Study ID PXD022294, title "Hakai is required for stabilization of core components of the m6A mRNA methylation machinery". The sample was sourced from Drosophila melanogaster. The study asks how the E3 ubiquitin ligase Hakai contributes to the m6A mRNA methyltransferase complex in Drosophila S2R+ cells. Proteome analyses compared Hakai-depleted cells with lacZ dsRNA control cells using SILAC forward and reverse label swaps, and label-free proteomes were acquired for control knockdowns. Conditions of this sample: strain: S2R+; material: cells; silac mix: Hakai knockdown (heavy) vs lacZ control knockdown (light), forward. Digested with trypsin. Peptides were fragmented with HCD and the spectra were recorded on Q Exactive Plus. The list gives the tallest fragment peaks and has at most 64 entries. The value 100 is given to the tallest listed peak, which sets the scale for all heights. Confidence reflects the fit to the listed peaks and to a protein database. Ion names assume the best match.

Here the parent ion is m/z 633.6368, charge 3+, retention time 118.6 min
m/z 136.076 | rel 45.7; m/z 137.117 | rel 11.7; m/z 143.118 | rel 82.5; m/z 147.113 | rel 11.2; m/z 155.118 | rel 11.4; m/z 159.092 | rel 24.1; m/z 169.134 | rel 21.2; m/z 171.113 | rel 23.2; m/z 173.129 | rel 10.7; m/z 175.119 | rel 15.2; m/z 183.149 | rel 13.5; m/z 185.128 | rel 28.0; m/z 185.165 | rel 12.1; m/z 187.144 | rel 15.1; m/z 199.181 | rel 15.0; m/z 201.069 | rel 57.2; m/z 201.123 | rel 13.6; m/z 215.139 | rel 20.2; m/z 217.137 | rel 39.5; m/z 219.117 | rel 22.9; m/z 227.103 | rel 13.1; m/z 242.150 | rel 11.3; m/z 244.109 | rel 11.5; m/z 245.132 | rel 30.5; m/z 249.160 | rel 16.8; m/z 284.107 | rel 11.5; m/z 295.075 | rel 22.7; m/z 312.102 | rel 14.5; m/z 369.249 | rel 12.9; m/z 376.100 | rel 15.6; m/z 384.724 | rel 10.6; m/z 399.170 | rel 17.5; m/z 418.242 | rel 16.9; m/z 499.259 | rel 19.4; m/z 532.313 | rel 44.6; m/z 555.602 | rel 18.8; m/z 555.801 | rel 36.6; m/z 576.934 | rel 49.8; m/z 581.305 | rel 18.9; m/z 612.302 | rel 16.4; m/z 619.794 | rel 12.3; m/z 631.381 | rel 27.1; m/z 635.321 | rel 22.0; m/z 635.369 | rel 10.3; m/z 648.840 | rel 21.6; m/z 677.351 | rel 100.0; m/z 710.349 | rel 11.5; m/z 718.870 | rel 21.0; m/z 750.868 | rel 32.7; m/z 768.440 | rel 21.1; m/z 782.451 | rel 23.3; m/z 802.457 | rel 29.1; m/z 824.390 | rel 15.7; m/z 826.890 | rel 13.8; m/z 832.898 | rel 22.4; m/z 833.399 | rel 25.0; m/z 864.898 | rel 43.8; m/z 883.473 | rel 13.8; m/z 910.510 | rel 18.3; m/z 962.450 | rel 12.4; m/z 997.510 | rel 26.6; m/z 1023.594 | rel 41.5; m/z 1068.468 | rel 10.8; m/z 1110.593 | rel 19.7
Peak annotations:
185.13  y1+ +R[+10.0083]
369.25  y3+ +AI
532.31  y4+ +Y
631.38  y5+ +V
768.44  y6+ +H
384.72  y6++
883.47  y7+ +D
997.51  y8+ +N
499.26  y8++
1110.59  y9+ +L
555.80  y9++
648.84  y10++ +W
677.35  y11++ +G
750.87  y12++ +M[+15.9949]
864.90  y13++ +C[+125.0477]
576.93  y13+++
171.11  b2+ +GL
399.17  b3+ +C[+125.0477]
718.87  y12-CH4SO++
832.90  y13-CH4SO++
143.12  a2+
612.30  precursor-CH4SO+++
244.11  internal GW
376.10  internal C[+125.0477]M[+15.9949]
136.08  immonium Y
159.09  immonium W
833.40  y13-CH4SO++ 13C
Match: GLC[+125.0477]M[+15.9949]GWLNDHVYAIR[+10.0083]
Chance of being right: 99%
Alternatives: none close
Chemical formula: C78[13C]6H125N19[15N]4O23S2 | Monoisotopic mass: 1897.8843 Da | Mass error: +2.3 ppm | Matched intensity: 54% | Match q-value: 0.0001 | Organism: Drosophila melanogaster | Measured neutral mass: 1897.889 Da | Order not fixed by the main ion series: G1-L2, A13-I14